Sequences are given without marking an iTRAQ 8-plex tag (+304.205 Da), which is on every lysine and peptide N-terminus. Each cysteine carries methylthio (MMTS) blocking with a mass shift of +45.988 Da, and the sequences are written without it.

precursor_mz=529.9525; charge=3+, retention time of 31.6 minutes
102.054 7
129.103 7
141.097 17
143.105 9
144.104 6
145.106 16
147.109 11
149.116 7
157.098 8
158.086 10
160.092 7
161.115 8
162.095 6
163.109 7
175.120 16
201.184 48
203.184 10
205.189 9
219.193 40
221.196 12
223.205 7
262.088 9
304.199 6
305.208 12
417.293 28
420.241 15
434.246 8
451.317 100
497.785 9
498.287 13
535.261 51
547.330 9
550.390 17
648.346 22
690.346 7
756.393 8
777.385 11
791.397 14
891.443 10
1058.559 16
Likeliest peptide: DDIENM[Oxidation]VK [99%]
Modifications: oxidation on M6 | Elemental formula: C53[13C]14H114N16[15N]2O23S | Calculated mass: 1586.8435 Da | Precursor error: -4.9 ppm | Explained intensity: 37% | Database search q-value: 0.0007 | Protein match: Stress-70 protein, mitochondrial (HSPA9, P38646) | Position in protein: 556-563 | Taxon: Homo sapiens | Order not fixed by the main ion series: none
Labelled peaks:
451.317 → y1+
550.390 → y2+
420.241 → b1+
535.261 → b2+
648.346 → b3+
777.385 → b4+
891.443 → b5+
102.054 → immonium E

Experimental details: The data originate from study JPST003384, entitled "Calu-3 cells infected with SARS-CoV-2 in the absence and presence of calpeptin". Sample organism: Homo sapiens. The sample: strain: Calu-3; material: cells. The digest was prepared with trypsin. Note that the instrument was TripleTOF 5600.